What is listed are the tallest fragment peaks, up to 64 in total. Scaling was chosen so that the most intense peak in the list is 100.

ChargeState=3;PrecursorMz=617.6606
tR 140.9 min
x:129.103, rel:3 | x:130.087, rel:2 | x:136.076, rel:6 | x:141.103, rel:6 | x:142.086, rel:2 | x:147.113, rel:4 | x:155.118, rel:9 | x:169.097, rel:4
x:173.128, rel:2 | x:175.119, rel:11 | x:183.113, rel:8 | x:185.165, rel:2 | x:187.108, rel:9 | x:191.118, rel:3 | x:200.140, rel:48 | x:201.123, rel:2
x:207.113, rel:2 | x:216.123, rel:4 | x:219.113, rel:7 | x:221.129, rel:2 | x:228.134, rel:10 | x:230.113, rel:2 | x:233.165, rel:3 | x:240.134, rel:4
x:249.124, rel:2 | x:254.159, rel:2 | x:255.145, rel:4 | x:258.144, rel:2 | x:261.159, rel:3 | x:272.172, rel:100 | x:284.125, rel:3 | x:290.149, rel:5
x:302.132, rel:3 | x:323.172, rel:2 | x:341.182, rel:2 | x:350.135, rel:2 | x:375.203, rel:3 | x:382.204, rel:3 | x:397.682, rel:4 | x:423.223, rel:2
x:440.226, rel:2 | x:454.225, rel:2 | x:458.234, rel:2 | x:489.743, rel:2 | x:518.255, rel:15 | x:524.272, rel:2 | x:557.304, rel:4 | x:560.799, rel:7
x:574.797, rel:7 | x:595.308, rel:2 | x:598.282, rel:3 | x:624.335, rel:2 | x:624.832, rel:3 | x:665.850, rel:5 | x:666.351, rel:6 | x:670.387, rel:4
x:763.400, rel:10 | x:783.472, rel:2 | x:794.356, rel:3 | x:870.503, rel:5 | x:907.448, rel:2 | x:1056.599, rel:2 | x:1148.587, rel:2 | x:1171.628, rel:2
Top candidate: NIFAAYDK[+58.0055]SLLVADPR (leaning)
Peak identities: 272.172 y2 | 200.140 a2 | 175.119 y1 | 228.134 b2 | 183.113 internal-SL-H2O | 219.113 internal-FA | 136.076 immonium Y | 870.503 y8 | 290.149 internal-FAA | 557.304 y5 | 670.387 y6 | 255.145 y2-NH3 | 375.203 b3 | 302.132 internal-DK[+58.0055] | 191.118 internal-FA-CO | 261.159 internal-IF | 233.165 internal-IF-CO | 284.125 internal-ADP | 201.123 internal-SL | 254.159 y2-H2O | 1171.628 y10 | 783.472 y7 | 350.135 internal-AYD | 173.128 internal-SL-CO | 458.234 y4 | 1056.599 y9 | 440.226 y4-H2O

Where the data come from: Organisms in this study: Caenorhabditis elegans and Homo sapiens. Digested with trypsin. Fragmentation by HCD; spectra measured on Q Exactive HF.